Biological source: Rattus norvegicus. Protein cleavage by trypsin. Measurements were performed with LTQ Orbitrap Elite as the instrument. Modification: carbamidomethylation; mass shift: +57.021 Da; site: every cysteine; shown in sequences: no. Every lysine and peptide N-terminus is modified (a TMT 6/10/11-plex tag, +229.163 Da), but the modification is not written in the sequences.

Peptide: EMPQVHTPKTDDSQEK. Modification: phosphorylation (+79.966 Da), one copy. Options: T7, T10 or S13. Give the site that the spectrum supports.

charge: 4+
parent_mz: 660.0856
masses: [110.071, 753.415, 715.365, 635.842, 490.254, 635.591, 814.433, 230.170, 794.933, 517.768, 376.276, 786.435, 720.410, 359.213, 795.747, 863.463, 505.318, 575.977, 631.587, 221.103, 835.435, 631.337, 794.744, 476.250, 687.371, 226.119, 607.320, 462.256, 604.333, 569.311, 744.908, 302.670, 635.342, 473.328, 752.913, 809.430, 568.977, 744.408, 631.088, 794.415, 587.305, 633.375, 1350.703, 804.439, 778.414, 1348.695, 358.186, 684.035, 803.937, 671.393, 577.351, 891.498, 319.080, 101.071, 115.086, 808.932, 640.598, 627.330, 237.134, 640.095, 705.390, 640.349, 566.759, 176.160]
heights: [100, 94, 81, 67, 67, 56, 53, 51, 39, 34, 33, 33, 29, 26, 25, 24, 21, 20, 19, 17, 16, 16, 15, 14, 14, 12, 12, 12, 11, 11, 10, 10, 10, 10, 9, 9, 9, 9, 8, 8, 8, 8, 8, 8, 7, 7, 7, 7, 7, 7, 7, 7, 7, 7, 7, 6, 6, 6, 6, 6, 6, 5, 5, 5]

T7 fits b7++ at 566.759 and y9++ at 753.415; the alternative, T10, fails to. y4 at 720.410, y9++ at 753.415 and y5 at 835.435: consistent with T7, not with S13. The site is T7, and the peptide is written EMPQVHT[+79.9663]PKTDDSQEK.

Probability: 0.98
Assignments:
| m/z | ion |
|---|---|
| 101.071 | imm. Q |
| 110.071 | imm. H |
| 226.119 | internal PQ |
| 230.170 | tag ion |
| 237.134 | internal VH |
| 319.080 | internal HT[+79.9663] |
| 359.213 | b1 |
| 376.276 | y1 |
| 462.256 | a2 |
| 476.250 | b6++ |
| 490.254 | b2 |
| 505.318 | y2 |
| 517.768 | b7-H3PO4++ |
| 566.759 | b7++ |
| 587.305 | b3 |
| 633.375 | y3 |
| 635.591 | p-H3PO4++++ |
| 635.842 | p-H3PO4++++ isotope |
| 671.393 | internal PKTD |
| 687.371 | a4 |
| 715.365 | b4 |
| 720.410 | y4 |
| 744.408 | y9-H2O++ |
| 744.908 | y9-NH3++ |
| 753.415 | y9++ |
| 786.435 | a5 |
| 794.933 | y10-H3PO4++ |
| 814.433 | b5 |
| 835.435 | y5 |
| 863.463 | y11-H3PO4++ |